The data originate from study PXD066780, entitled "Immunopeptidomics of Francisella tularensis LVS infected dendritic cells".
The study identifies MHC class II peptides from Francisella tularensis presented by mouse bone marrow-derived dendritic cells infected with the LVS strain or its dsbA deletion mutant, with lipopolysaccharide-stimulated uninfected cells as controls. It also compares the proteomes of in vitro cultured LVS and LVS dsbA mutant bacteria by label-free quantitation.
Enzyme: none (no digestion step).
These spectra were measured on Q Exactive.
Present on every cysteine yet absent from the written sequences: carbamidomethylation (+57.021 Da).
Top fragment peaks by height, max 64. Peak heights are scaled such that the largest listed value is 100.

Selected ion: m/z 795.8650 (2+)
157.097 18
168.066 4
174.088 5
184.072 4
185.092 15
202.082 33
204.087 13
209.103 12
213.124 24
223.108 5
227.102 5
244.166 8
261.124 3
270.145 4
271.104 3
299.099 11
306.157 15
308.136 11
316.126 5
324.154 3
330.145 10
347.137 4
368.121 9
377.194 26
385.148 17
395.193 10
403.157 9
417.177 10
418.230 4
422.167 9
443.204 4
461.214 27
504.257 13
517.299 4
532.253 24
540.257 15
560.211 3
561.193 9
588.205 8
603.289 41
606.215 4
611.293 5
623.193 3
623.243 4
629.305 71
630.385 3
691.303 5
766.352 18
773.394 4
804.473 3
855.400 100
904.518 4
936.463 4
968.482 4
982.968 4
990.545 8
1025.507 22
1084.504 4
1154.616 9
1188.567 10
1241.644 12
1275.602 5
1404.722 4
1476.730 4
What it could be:
1) NSNSYGIPEPAHAYA [0.99]
Theoretical neutral mass: 1589.7110 Da; Error: +2.8 ppm; Intensity explained: 66%; Backbone bonds with an ion: 10 of 14; Observed mass: 1589.715 Da; Order not shown by the fragments: N1-S2, P8-E9, A13-A15
Fragment assignments: 324.154 [y(3)], 461.214 [y(4)], 532.253 [y(5)], 629.305 [y(6)], 855.400 [y(8)], 968.482 [y(9)], 1025.507 [y(10)], 1188.567 [y(11)], 1275.602 [y(12)], 202.082 [b(2)], 316.126 [b(3)], 403.157 [b(4)], 623.243 [b(6)], 443.204 [y(4)-H2O], 504.257 [y(10)-H2O²⁺], 184.072 [b(2)-H2O], 299.099 [b(3)-NH3], 385.148 [b(4)-H2O], 606.215 [b(6)-NH3], 174.088 [a(2)], 209.103 [int. AH], 227.102 [int. PE], 306.157 [int. PAH], 377.194 [int. PAHA], 395.193 [int. PEPA], 422.167 [int. NSYG], 540.257 [int. PAHAY], 603.289 [int. PEPAHA]